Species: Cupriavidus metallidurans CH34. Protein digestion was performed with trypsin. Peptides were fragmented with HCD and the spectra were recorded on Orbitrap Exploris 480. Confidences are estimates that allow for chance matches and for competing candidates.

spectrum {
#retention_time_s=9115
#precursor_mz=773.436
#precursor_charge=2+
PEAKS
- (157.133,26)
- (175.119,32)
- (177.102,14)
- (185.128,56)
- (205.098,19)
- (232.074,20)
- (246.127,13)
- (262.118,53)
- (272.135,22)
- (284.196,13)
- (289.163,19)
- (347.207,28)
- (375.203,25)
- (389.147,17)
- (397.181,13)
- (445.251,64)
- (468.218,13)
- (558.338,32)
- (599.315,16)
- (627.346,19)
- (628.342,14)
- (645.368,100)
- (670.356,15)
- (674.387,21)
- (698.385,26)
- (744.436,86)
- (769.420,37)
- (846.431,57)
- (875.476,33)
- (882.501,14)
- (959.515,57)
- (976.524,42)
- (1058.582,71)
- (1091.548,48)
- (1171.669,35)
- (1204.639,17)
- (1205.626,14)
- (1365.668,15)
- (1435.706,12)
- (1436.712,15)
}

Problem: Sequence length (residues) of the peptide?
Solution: It has 15 residues.

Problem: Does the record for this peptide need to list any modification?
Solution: Nope.

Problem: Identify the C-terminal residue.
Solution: Arginine, R.

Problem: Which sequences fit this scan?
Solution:
  GFGLIVIGDEILSGR (0.99)

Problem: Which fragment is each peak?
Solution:
175.119,y1
177.102,a2
205.098,b2
262.118,b3
347.207,a4
375.203,b4
674.387,y6
846.431,y8
959.515,y9
1058.582,y10
1171.669,y11
Likely interfering peptide: LAVSGAGAAAIAC(cam)LDTMVSLGVNR/3 at m/z 773.07, with b2 185.128, b3 284.196, y2 289.163, y4 445.251, y5 558.338, b8 627.346, y6 645.368, b9 698.385, y7 744.436, b10 769.420, y8 875.476, b11 882.501, y9 976.524, y10 1091.548, y11 1204.639, y13 1435.706